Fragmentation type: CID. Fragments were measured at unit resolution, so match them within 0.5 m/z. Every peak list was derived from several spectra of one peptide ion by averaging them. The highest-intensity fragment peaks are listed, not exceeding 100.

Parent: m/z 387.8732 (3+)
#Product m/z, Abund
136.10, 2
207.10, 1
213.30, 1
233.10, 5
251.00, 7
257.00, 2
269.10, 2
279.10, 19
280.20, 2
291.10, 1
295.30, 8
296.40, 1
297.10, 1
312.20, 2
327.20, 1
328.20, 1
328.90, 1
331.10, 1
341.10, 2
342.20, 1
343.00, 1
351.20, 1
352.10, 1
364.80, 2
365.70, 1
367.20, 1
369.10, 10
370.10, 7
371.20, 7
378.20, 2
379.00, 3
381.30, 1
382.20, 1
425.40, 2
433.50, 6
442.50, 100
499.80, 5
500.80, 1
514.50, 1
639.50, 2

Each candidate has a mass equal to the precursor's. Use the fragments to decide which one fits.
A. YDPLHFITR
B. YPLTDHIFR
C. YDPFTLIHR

C fits best. Matches (b and y ions) = 4 for A, 1 for B and 7 for C.

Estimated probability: 0.99
Assigned peaks: 442.50 -> y7^2 | 279.10 -> b2 | 369.10 -> b6^2 | 433.50 -> y7-H2O^2 | 499.80 -> y8^2